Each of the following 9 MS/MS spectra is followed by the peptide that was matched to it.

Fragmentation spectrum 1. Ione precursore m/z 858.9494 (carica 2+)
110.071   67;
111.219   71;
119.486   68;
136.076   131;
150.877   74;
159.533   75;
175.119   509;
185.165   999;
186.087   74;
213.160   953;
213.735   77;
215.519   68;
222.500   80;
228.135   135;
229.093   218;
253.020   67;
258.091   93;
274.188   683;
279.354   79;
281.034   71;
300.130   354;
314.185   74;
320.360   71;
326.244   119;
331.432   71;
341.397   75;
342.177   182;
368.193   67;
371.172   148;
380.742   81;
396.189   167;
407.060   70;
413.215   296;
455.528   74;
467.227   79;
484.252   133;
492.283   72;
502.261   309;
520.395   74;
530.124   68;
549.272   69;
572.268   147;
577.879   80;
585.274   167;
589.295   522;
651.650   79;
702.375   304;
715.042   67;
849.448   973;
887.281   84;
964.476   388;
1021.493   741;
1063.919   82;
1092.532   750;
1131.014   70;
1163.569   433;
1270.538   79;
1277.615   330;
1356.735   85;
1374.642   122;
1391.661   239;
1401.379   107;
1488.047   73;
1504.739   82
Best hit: IVINNAAGN[+0.9840]FISPTER (0.99)
Error: -0.0 ppm | Intensity explained: 69% | Observed mass: 1715.884 Da
Fragment annotation: y(1) (175.119), a(2) (185.165), int. NA (186.087), b(2) (213.160), int. IN (228.135), int. NN (229.093), int. NNA (300.130), b(3) (326.244), int. INN (342.177), int. INNA (413.215), y(4)-H2O (484.252), y(4) (502.261), y(5)-NH3 (572.268), y(5) (589.295), y(6) (702.375), y(7) (849.448), y(8) (964.476), y(9) (1021.493), y(10) (1092.532), y(11) (1163.569), y(12) (1277.615), y(13) (1391.661), y(14) (1504.739)

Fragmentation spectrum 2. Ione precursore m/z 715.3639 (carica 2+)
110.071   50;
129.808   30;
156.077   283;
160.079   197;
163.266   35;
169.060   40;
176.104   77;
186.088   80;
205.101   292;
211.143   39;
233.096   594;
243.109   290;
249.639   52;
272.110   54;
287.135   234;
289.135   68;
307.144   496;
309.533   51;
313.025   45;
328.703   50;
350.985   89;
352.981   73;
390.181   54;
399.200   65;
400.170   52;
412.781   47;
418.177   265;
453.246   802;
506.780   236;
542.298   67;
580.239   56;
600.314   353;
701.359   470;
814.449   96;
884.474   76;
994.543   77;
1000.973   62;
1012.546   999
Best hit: MTGQPTITFPISH (0.99)
Error: +4.3 ppm | Intensity explained: 76% | Observed mass: 1428.713 Da
Fragment annotation: immonium H (110.071), y(1) (156.077), int. GQ (186.088), a(2) (205.101), int. PI (211.143), b(2) (233.096), y(2) (243.109), b(3)-H2O (272.110), int. TGQ (287.135), a(4) (390.181), b(4)-H2O (400.170), b(4) (418.177), y(4) (453.246), y(9)++ (506.780), y(5) (600.314), y(6) (701.359), y(7) (814.449), y(9)-H2O (994.543), y(9) (1012.546)

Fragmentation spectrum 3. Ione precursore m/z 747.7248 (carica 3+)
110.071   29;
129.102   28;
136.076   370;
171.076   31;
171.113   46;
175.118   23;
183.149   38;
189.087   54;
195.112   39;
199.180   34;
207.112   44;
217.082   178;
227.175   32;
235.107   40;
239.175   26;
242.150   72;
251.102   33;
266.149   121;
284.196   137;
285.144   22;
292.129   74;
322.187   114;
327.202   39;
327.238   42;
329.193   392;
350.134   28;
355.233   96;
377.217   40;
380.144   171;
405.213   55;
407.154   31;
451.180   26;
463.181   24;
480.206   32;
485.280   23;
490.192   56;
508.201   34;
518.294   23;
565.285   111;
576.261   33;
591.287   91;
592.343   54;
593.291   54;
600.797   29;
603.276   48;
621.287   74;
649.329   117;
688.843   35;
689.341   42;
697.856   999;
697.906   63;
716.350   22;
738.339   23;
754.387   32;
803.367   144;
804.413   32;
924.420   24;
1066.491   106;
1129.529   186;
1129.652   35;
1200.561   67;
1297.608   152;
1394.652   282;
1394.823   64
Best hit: TDYAGLIIPPAPTKPDFDGPR (0.99)
Error: +2.2 ppm | Intensity explained: 71% | Observed mass: 2240.153 Da
Fragment annotation: immonium Y (136.076), int. GL (171.113), y(1) (175.118), a(2) (189.087), int. PP (195.112), int. LI-CO (199.180), int. YA-CO (207.112), b(2) (217.082), int. LI (227.175), int. YA (235.107), int. AGL (242.150), int. PPA (266.149), int. GLI (284.196), int. YAG (292.129), int. PTK (327.202), y(3) (329.193), int. DYA (350.134), int. AGLI (355.233), b(3) (380.144), int. YAGL (405.213), int. DYAG (407.154), b(4) (451.180), a(5) (480.206), b(5)-H2O (490.192), b(5) (508.201), y(10)++ (565.285), y(5) (591.287), int. PPAPTK (592.343), a(6) (593.291), y(11)++ (600.797), b(6)-H2O (603.276), b(6) (621.287), y(12)++ (649.329), y(13)-NH3++ (689.341), y(13)++ (697.856), y(7) (803.367)

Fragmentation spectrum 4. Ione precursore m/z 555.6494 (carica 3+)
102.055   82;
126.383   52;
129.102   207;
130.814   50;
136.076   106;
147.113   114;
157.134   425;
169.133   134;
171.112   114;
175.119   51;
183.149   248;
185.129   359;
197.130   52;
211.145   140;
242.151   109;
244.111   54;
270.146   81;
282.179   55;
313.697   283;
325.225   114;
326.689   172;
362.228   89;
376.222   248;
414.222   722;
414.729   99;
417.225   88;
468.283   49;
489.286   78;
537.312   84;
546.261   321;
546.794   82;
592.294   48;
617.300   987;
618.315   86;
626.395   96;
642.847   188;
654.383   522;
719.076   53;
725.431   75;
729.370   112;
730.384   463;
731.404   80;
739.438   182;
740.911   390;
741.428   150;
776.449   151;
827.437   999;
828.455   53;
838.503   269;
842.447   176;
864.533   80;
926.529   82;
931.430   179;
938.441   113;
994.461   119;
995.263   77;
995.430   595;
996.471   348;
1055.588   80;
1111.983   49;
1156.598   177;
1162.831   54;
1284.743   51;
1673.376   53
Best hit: LAPVKTEVPLAENQR (0.99)
Error: +0.4 ppm | Intensity explained: 58% | Observed mass: 1663.926 Da
Fragment annotation: immonium E (102.055), a(2) (157.134), int. PV-CO (169.133), y(1) (175.119), int. PL-CO (183.149), b(2) (185.129), int. PV (197.130), int. PL (211.145), b(3) (282.179), int. PVK (325.225), y(7)++ (414.222), y(3) (417.225), b(9)++ (468.283), y(4) (546.261), y(5) (617.300), y(11)++ (642.847), int. PVKTEV (654.383), y(6) (730.384), b(7) (739.438), y(13)++ (740.911), y(7) (827.437), b(8) (838.503), y(10) (1156.598)

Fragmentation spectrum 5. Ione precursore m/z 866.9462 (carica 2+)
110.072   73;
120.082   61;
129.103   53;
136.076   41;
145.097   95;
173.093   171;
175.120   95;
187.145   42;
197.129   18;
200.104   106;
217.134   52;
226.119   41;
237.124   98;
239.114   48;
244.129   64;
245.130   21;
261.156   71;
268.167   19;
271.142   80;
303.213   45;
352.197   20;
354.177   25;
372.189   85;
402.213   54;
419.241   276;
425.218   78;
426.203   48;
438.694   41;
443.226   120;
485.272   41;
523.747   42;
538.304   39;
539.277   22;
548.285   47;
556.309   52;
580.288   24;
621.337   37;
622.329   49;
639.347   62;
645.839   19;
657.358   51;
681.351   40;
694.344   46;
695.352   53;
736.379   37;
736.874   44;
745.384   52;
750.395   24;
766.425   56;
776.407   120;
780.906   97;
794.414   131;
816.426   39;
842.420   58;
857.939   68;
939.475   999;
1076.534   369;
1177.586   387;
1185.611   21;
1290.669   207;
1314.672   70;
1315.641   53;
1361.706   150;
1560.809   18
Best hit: TAAQALTHPFFEPFR (0.99)
Error: +2.6 ppm | Intensity explained: 86% | Observed mass: 1731.878 Da
Fragment annotation: immonium H (110.072), immonium F (120.082), a(2) (145.097), b(2) (173.093), y(1) (175.120), int. AQ (200.104), int. PF-CO (217.134), b(3)-H2O (226.119), int. TH (239.114), b(3) (244.129), int. PF (245.130), int. AAQ (271.142), int. LTH (352.197), b(4)-H2O (354.177), b(4) (372.189), y(3)-NH3 (402.213), y(3) (419.241), b(5)-H2O (425.218), b(5)-NH3 (426.203), b(5) (443.226), b(6)-H2O (538.304), b(6)-NH3 (539.277), y(4) (548.285), b(6) (556.309), y(9)-H2O++ (580.288), b(7)-H2O (639.347), y(10)++ (645.839), b(7) (657.358), y(11)++ (681.351), y(5) (695.352), y(12)-H2O++ (736.379), y(12)-NH3++ (736.874), y(12)++ (745.384), a(8) (766.425), b(8)-H2O (776.407), y(13)++ (780.906), b(8) (794.414), y(14)++ (816.426), y(6) (842.420), precursor-H2O++ (857.939), y(7) (939.475), y(8) (1076.534), y(9) (1177.586), b(11) (1185.611), y(10) (1290.669), y(11) (1361.706), y(13) (1560.809)

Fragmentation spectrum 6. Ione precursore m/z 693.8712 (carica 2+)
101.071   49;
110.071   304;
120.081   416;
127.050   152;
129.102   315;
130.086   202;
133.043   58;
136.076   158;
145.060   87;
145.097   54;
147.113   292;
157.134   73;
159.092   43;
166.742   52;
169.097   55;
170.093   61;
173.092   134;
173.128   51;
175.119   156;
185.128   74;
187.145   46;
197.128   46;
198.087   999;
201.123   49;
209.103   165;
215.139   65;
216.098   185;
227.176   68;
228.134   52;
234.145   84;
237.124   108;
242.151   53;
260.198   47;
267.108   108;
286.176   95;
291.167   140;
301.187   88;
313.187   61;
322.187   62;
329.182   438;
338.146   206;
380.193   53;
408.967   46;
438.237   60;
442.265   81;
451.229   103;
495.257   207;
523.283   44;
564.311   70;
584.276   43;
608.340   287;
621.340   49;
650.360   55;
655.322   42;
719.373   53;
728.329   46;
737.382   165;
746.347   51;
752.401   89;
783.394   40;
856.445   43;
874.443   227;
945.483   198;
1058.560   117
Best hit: [+43.0058]-TALLAHEIGFGSK (0.99)
Error: -1.8 ppm | Intensity explained: 73% | Observed mass: 1385.728 Da
Fragment annotation: immonium H (110.071), immonium F (120.081), y(1)-H2O (129.102), y(1)-NH3 (130.086), b(1) (145.060), y(1) (147.113), int. AL-CO (157.134), int. AL (185.128), b(2)-H2O (198.087), int. AH (209.103), b(2) (216.098), int. LL (227.176), y(2) (234.145), int. HE (267.108), y(3) (291.167), a(3) (301.187), int. LAH (322.187), b(3) (329.182), int. AHE (338.146), int. HEI (380.193), y(4) (438.237), b(4) (442.265), int. LAHE (451.229), y(5) (495.257), y(6) (608.340), b(6) (650.360), y(7)-H2O (719.373), y(7) (737.382), y(8) (874.443), y(9) (945.483), y(10) (1058.560)

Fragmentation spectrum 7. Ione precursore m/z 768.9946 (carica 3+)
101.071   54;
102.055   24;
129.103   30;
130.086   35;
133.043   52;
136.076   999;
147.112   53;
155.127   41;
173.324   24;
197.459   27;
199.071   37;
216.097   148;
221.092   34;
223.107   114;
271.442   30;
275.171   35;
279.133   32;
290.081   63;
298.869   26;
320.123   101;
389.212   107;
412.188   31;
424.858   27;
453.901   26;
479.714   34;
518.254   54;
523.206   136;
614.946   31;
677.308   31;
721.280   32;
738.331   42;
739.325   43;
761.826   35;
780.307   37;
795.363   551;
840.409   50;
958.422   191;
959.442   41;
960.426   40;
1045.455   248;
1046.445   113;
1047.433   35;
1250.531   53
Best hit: SSYGQSQSGYSQSYGGYENQK (0.90)
Error: +2.3 ppm | Intensity explained: 74% | Observed mass: 2303.962 Da
Fragment annotation: immonium Q (101.071), immonium E (102.055), y(1)-H2O (129.103), y(1)-NH3 (130.086), immonium Y (136.076), y(1) (147.112), int. QS (216.097), int. YG (221.092), y(2) (275.171), b(3)-H2O (320.123), y(3) (389.212), y(8)++ (479.714), y(4) (518.254), b(5) (523.206), b(7)-NH3 (721.280), y(6) (738.331), y(7) (795.363), y(8) (958.422), y(9) (1045.455)

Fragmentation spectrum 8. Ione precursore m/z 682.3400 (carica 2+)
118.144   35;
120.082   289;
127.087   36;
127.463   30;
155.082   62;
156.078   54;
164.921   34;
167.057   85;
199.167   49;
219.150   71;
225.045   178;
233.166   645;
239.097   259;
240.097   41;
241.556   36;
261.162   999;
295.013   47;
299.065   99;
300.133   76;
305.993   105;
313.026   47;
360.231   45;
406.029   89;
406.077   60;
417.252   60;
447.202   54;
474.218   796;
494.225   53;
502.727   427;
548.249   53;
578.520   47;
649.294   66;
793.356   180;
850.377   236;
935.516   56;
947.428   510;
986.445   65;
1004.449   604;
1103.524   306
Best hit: LFVGPGGSTTFGSH (0.99)
Error: +6.3 ppm | Intensity explained: 80% | Observed mass: 1362.665 Da
Fragment annotation: immonium F (120.082), int. GP-CO (127.087), int. GP (155.082), y(1) (156.078), a(2) (233.166), b(2) (261.162), y(3) (300.133), b(3) (360.231), b(4) (417.252), y(4) (447.202), y(10)++ (474.218), y(11)++ (502.727), y(5) (548.249), y(6) (649.294), y(8) (793.356), y(9) (850.377), y(10) (947.428), y(11)-H2O (986.445), y(11) (1004.449), y(12) (1103.524)

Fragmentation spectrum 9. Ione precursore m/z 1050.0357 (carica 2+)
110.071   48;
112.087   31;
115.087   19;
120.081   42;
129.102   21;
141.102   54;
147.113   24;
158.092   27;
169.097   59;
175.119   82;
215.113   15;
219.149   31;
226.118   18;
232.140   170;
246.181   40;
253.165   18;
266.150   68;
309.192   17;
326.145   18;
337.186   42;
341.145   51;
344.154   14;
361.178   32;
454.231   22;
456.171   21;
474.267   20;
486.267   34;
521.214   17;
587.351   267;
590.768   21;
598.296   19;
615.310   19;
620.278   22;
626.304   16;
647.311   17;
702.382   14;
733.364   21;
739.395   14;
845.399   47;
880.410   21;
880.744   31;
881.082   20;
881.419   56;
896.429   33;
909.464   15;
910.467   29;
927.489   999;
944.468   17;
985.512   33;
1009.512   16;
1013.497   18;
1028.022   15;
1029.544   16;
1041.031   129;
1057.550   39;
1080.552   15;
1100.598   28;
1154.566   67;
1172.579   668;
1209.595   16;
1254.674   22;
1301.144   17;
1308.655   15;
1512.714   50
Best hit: ESIRETEVIDPQDLLEGR (0.99)
Error: +1.2 ppm | Intensity explained: 74% | Observed mass: 2098.057 Da
Fragment annotation: immonium R-NH3 (112.087), y(1)-NH3 (158.092), y(1) (175.119), y(2)-NH3 (215.113), int. PQ (226.118), y(2) (232.140), int. DPQ (341.145), y(3)-NH3 (344.154), int. IDPQ (454.231), int. DPQD (456.171), y(4) (474.267), b(4) (486.267), y(5) (587.351), b(5) (615.310), y(6) (702.382), b(7) (845.399), y(8)-NH3 (910.467), y(8) (927.489), b(8) (944.468), y(17)++ (985.512), precursor-H2O++ (1041.031), b(9) (1057.550), b(10)-H2O (1154.566), b(10) (1172.579), y(11) (1254.674), b(13) (1512.714)

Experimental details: Derived from Homo sapiens. Acquired with HCD fragmentation.